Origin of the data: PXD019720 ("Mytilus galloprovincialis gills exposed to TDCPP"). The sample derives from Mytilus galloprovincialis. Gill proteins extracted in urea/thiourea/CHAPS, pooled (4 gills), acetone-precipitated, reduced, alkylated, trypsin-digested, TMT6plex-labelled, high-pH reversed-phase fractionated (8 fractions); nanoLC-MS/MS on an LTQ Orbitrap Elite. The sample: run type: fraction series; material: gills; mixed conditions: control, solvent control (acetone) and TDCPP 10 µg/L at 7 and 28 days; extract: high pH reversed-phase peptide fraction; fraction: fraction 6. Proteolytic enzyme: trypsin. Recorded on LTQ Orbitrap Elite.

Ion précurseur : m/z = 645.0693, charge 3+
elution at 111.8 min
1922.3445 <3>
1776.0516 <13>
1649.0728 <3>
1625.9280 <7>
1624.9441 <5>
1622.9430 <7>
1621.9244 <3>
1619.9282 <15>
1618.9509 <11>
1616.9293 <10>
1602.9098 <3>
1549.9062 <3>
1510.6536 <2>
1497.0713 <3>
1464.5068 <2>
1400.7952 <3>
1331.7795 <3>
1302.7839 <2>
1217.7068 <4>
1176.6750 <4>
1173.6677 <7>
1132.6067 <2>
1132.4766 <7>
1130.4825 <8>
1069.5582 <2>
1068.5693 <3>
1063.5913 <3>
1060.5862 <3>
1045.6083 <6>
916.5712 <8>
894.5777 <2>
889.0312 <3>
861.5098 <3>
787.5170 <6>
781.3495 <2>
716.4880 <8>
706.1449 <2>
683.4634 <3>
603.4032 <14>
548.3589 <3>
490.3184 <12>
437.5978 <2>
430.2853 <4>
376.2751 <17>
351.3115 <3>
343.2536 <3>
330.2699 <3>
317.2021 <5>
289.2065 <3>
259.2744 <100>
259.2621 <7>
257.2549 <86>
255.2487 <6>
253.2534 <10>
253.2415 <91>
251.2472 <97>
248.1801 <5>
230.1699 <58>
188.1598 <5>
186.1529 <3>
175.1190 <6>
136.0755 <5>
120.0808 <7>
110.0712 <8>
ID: [+229.1629]-SITK[+229.1629]EEALLNK[+229.1629]
Assignment confidence: fairly confident, 90%
PTMs: a TMT 6/10/11-plex tag on the N-terminus, a TMT 6/10/11-plex tag on K4 and a TMT 6/10/11-plex tag on K11
Matched intensity: 19%
Backbone bonds with an ion: 9 of 10
Protein: Adenylate kinase (MGAL_10B025828, A0A8B6CT20)
Position in protein: 293-303
Protein's organism: Mytilus galloprovincialis
Precursor neutral mass: 1932.186 Da
Order not fixed by the main ion series: T3-K4
Peak assignments: 230.1699: tag ion | 289.2065: a1 | 317.2021: b1 | 376.2751: y1 | 430.2853: b2 | 490.3184: y2 | 603.4032: y3 | 716.4880: y4 | 787.5170: y5 | 916.5712: y6 | 1045.6083: y7 | 1217.7068: b7